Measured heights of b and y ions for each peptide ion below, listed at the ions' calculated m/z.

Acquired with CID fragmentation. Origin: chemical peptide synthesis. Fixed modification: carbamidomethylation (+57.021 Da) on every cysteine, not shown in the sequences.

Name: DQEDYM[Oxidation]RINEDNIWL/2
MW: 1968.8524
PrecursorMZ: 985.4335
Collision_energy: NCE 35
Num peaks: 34
318.181 10 y(2)
373.135 1 b(3)
431.265 1 y(3)
488.162 2 b(4)
534.227 1 b(8)^2
545.308 2 y(4)
591.248 1 b(9)^2
651.226 1 b(5)
655.770 1 b(10)^2
660.324 5 y(10)^2
660.335 5 y(5)
713.283 2 b(11)^2
770.304 12 b(12)^2
789.378 12 y(6)
798.261 5 b(6)
799.369 2 y(12)^2
826.846 92 b(13)^2
863.891 7 y(13)^2
903.421 17 y(7)
919.886 100 b(14)^2
927.920 2 y(14)^2
954.362 12 b(7)
1016.505 1 y(8)
1067.446 18 b(8)
1172.606 2 y(9)
1181.489 8 b(9)
1310.532 10 b(10)
1319.641 2 y(10)
1425.559 5 b(11)
1482.705 1 y(11)
1539.602 5 b(12)
1597.732 2 y(12)
1652.686 41 b(13)
1726.774 1 y(13)

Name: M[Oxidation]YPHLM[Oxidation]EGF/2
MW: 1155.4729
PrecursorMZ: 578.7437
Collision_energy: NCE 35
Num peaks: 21
166.086 8 y(1)
223.108 16 y(2)
273.112 1 b(4)^2
311.106 14 b(2)
329.655 1 b(5)^2
352.150 10 y(3)
375.168 1 y(6)^2
403.172 4 b(6)^2
408.159 2 b(3)
467.694 17 b(7)^2
496.204 100 b(8)^2
499.186 10 y(4)
545.218 14 b(4)
612.270 9 y(5)
658.302 12 b(5)
749.329 3 y(6)
805.337 41 b(6)
846.381 53 y(7)
934.380 25 b(7)
991.401 31 b(8)
1009.445 4 y(8)

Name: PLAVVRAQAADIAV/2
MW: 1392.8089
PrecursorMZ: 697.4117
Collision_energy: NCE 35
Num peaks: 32
211.144 2 b(2)
282.181 5 b(3)
302.207 2 y(3)
354.232 1 b(7)^2
381.250 5 b(4)
417.234 2 y(4)
418.261 2 b(8)^2
453.780 5 b(9)^2
480.318 3 b(5)
488.271 3 y(5)
489.298 6 b(10)^2
507.291 1 y(10)^2
546.812 91 b(11)^2
559.309 4 y(6)
592.343 1 y(12)^2
603.354 95 b(12)^2
636.419 7 b(6)
638.872 100 b(13)^2
687.367 1 y(7)
707.456 5 b(7)
758.404 2 y(8)
835.515 24 b(8)
906.552 14 b(9)
914.505 5 y(9)
977.589 16 b(10)
1013.574 6 y(10)
1092.616 21 b(11)
1112.642 2 y(11)
1183.679 4 y(12)
1205.700 6 b(12)
1276.737 1 b(13)
1296.763 1 y(13)

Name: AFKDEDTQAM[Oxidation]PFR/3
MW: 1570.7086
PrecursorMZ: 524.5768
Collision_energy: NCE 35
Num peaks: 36
175.119 3 y(1)
210.124 7 y(3)^2
219.113 8 b(2)
231.621 1 b(4)^2
283.641 9 y(4)^2
296.142 1 b(5)^2
319.160 23 y(5)^2
322.187 2 y(2)
347.208 5 b(3)
353.656 2 b(6)^2
383.189 11 y(6)^2
404.180 9 b(7)^2
419.240 100 y(3)
433.713 8 y(7)^2
462.235 3 b(4)
468.209 42 b(8)^2
491.227 4 y(8)^2
503.727 43 b(9)^2
555.748 1 y(9)^2
566.276 46 y(4)
577.245 30 b(10)^2
591.277 5 b(5)
613.261 4 y(10)^2
625.772 1 b(11)^2
637.313 66 y(5)
677.309 23 y(11)^2
699.306 5 b(12)^2
706.304 12 b(6)
750.843 1 y(12)^2
765.371 9 y(6)
807.352 15 b(7)
866.419 1 y(7)
935.411 14 b(8)
981.446 1 y(8)
1006.448 4 b(9)
1153.483 3 b(10)